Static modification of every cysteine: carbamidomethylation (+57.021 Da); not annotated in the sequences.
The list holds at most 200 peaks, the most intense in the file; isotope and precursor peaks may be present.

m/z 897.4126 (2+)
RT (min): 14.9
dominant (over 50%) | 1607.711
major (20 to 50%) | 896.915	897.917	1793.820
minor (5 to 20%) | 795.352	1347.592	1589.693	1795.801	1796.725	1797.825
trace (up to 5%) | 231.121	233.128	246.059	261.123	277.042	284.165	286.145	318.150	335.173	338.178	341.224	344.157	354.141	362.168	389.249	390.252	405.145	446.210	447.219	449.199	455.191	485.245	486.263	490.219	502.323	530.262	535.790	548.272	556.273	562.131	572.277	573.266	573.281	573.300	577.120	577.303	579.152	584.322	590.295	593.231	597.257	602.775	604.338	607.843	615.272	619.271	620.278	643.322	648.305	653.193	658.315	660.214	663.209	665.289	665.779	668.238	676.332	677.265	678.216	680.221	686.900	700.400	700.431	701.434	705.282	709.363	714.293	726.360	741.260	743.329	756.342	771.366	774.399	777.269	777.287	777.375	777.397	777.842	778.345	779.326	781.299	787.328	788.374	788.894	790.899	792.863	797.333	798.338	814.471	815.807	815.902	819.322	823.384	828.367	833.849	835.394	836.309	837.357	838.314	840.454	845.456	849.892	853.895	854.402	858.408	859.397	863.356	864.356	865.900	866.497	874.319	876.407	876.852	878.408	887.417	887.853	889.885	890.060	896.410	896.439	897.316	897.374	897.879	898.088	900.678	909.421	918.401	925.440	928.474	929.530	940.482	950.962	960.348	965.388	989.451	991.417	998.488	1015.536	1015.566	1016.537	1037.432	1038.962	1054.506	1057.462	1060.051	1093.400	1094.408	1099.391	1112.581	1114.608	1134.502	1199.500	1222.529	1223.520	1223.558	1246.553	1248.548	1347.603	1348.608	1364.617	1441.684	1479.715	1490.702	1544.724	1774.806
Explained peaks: 338.178 = y2, 485.245 = y3, 572.277 = y4, 643.322 = y5, 771.366 = y6, 918.401 = y7, 989.451 = y8, 1246.553 = y10, 1347.592 = y11, 1607.711 = y13, 853.895 = y14^2, 447.219 = b4, 548.272 = b5, 676.332 = b6, 876.407 = b8, 1222.529 = b11, 615.272 = y10-NH3^2, 665.289 = y11-H2O^2, 665.779 = y11-NH3^2, 1589.693 = y13-H2O, 795.352 = y13-H2O^2, 530.262 = b5-H2O, 658.315 = b6-H2O, 858.408 = b8-H2O, 233.128 = int PY-CO, 261.123 = int PY, 344.157 = int PYT-H2O, 362.168 = int PYT, 619.271 = int PYTQE, 620.278 = int PYTQE isotope, 854.402 = y14^2 isotope
Interpretation: SVPYTQEAM(+15.99)QASFYR
ID confidence: very high, 99%
Chemical formula: C79H116N20O26S; Backbone bonds with an ion: 12 of 14; Protein match: Tetratricopeptide TPR_2 repeat protein (Amuc_1240, B2URI0); Observed mass: 1792.811 Da

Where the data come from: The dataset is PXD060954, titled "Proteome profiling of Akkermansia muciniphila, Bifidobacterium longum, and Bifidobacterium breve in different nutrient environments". In terms of species, the sample is from Akkermansia muciniphila ATCC BAA-835. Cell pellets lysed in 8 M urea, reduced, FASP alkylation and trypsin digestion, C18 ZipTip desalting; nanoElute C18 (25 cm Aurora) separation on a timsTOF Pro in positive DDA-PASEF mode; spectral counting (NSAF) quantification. The sample: strain: ATCC BAA-835; treatment: monoculture; medium: BHI base medium; material: cell pellet; time: 24 h. Proteolysis was carried out with trypsin. Measurements were performed with timsTOF Pro as the instrument.